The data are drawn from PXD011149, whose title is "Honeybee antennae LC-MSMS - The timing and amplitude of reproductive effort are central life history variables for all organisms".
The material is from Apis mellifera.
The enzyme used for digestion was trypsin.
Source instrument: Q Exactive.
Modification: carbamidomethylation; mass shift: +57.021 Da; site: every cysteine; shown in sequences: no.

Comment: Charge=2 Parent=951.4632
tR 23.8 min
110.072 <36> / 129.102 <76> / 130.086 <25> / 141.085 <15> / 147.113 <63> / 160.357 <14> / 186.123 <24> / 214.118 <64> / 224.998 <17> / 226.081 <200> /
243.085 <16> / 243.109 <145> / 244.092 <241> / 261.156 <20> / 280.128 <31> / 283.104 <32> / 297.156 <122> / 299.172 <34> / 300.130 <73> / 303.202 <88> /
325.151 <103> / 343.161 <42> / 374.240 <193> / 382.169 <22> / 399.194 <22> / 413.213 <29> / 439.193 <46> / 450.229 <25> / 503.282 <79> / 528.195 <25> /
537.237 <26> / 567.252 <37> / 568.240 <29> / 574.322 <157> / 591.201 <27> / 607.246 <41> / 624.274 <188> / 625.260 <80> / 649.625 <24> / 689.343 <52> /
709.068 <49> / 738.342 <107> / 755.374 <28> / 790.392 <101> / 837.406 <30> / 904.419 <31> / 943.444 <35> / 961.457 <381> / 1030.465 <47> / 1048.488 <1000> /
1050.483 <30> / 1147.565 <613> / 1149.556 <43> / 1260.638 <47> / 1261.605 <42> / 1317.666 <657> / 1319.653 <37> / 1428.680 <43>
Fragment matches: 129.102 y1-H2O | 130.086 y1-NH3 | 147.113 y1 | 186.123 internal NV-CO | 214.118 internal NV | 226.081 b2-H2O | 243.109 internal NQ | 244.092 b2 | 299.172 internal QGL | 300.130 internal NQG | 303.202 y3 | 325.151 b3-H2O | 343.161 b3 | 374.240 y4 | 413.213 internal NQGL | 439.193 b4-H2O | 503.282 y5 | 567.252 b5-H2O | 568.240 b5-NH3 | 574.322 y6 | 624.274 b6-H2O | 625.260 b6-NH3 | 689.343 y7 | 738.342 b7-NH3 | 755.374 b7 | 790.392 y8 | 837.406 b8-NH3 | 943.444 y10-H2O | 961.457 y10 | 1048.488 y11 | 1147.565 y12 | 1260.638 y13 | 1317.666 y14
Peptide call: ENVNQGLVSGNTDAEAGVK - very strong, 99%
Chemical formula: C77H128N24O32
Mass error: -0.4 ppm
Bonds covered: 14 of 18
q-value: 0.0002
Taxon: Apis mellifera
Observed mass: 1900.912 Da
Order not shown by the fragments: E1-N2, N4-Q5, G10-N11, G17-V18